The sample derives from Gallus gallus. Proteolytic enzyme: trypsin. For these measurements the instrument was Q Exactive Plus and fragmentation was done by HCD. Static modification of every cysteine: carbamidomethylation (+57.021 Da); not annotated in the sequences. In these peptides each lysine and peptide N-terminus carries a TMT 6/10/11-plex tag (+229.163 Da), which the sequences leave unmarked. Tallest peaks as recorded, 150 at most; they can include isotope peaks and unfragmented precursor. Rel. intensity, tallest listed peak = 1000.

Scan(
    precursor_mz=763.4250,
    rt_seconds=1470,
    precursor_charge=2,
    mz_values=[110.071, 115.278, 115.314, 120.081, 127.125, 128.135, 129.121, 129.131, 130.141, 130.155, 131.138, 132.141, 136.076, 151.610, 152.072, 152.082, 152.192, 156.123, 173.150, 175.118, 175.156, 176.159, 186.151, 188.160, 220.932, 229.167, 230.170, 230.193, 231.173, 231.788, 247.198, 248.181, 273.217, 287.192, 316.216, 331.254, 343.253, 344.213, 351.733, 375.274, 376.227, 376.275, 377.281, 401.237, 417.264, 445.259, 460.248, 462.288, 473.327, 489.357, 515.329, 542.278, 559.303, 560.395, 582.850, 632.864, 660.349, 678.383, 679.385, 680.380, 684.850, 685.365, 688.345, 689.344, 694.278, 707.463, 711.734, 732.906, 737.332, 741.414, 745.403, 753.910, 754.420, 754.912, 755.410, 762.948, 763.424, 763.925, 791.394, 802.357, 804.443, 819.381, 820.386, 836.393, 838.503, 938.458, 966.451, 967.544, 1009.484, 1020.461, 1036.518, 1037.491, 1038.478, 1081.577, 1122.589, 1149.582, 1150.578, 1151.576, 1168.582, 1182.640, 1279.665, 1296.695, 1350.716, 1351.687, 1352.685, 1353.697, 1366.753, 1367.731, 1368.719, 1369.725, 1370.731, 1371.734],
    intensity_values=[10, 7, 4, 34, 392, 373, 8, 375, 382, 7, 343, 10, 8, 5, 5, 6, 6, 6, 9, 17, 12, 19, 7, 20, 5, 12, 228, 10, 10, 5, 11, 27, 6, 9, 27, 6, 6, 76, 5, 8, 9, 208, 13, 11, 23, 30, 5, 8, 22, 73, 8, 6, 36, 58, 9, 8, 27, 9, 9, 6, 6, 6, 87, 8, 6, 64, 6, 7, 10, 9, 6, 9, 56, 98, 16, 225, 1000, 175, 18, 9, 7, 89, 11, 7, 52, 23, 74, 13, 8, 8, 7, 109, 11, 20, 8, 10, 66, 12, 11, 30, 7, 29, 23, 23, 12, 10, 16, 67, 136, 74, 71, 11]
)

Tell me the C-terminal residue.
The residue is lysine (K).

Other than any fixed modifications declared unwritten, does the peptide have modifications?
None to report.

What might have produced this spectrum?
NTNEMFAIK
How sure: secure
Also possible: none found

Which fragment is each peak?
immonium F: 120.081
tag reporter: 127.125
tag reporter: 128.135
tag reporter: 129.131
tag reporter: 130.141
tag reporter: 131.138
tag reporter isotope: 132.141
tag ion: 230.170
tag ion isotope: 231.173
a_1+: 316.216
b_1+: 344.213
y_1+: 376.275
y_1+ isotope: 377.281
a_2+: 417.264
b_2+: 445.259
y_2+: 489.357
b_3-NH3+: 542.278
b_3+: 559.303
y_3+: 560.395
a_4+: 660.349
b_4+: 688.345
b_4+ isotope: 689.344
y_4+: 707.463
precursor-H2O++: 754.420
precursor-NH3++: 754.912
precursor-NH3++ isotope: 755.410
precursor++: 763.424
precursor++ isotope: 763.925
a_5+: 791.394
b_5-NH3+: 802.357
b_5+: 819.381
b_5+ isotope: 820.386
y_5+: 838.503
a_6+: 938.458
b_6+: 966.451
y_6+: 967.544
b_7-NH3+: 1020.461
b_7+: 1037.491
y_7+: 1081.577
b_8+: 1150.578
b_8+ isotope: 1151.576
y_8+: 1182.640

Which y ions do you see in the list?
y1, y2, y3, y4, y5, y6, y7 and y8.

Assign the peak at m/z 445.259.
The ion observed at m/z 445.259 is b_2+. It represents the first 2 residues (NT), charge 1+.